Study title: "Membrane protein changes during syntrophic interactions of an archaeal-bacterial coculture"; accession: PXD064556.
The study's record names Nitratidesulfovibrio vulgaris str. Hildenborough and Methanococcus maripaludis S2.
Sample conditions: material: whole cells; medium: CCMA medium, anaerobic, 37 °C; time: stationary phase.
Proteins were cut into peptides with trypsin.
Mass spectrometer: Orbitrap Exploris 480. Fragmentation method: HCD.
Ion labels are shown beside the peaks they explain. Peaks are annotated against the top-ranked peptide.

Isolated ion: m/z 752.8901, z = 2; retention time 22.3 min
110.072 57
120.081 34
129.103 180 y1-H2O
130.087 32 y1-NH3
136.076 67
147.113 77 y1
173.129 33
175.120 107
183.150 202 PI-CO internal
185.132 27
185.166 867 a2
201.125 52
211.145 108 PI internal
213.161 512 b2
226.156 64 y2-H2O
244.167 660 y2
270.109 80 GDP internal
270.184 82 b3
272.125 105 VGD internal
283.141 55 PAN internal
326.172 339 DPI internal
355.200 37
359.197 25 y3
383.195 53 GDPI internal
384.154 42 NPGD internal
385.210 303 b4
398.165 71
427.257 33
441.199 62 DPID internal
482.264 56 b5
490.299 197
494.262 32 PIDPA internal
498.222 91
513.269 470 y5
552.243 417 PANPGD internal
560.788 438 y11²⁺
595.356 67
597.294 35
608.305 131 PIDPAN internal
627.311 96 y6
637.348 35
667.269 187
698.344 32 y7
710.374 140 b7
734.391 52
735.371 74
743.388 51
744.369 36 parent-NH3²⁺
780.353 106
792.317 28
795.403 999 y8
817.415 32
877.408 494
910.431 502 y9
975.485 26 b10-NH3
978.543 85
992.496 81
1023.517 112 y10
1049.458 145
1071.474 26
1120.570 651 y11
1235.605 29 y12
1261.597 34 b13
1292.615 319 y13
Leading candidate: LVGDPIDPANPGDPK [0.99]
Modified residues: none
Elemental formula: C66H105N17O23
Theoretical neutral mass: 1503.7569 Da
Precursor error: +5.8 ppm
Share of listed intensity explained: 78%
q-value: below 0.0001
From protein: Uncharacterized protein (DVU_1604, Q72BN1)
Protein positions: 86-100
Species: Nitratidesulfovibrio vulgaris
Residues whose order the peaks leave open: L1-V2, P11-G12